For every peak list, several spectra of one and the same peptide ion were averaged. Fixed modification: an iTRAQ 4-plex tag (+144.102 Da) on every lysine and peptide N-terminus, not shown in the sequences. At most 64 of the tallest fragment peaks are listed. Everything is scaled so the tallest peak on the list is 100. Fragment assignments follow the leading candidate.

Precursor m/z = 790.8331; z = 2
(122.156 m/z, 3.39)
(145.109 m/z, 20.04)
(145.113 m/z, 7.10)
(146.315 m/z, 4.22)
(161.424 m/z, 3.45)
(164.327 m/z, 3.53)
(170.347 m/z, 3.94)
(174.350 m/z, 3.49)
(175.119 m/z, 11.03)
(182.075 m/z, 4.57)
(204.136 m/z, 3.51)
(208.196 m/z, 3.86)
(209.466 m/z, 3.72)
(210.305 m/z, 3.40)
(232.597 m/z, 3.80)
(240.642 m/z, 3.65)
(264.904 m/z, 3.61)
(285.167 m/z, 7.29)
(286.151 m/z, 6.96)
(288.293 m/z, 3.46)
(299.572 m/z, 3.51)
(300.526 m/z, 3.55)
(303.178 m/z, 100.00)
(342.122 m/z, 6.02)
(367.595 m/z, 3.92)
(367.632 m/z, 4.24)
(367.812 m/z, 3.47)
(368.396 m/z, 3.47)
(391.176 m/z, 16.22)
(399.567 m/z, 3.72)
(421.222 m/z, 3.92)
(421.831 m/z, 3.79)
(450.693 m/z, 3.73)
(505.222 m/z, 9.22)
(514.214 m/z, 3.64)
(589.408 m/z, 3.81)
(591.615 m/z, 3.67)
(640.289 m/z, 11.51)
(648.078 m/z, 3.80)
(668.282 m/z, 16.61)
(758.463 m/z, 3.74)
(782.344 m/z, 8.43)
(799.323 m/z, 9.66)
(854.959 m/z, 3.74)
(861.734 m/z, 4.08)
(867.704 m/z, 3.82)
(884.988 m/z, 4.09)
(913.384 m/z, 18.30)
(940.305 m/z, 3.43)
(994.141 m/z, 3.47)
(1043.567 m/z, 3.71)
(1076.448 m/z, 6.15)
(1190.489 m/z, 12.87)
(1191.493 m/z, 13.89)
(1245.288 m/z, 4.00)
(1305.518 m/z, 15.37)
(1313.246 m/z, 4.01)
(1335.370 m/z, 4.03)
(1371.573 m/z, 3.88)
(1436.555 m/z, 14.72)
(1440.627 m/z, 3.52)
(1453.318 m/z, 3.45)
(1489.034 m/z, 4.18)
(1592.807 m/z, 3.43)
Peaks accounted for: whole tag at 145.109 | y1 at 175.119 | y2-H2O at 285.167 | y2-NH3 at 286.151 | y2 at 303.178 | b2 at 391.176 | b3 at 505.222 | a4 at 640.289 | b4 at 668.282 | y6 at 782.344 | b5 at 799.323 | y9 at 1190.489 | y9 isotope at 1191.493 | y10 at 1305.518
Proposed peptide: MDNYMNYSDQR
Conf.: 0.99
Modified residues: only the fixed ones | Formula: C62[13C]3H97N18[15N]O23S2

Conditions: The biological material was derived from Plasmodium falciparum. The technique used to fragment the peptides was HCD.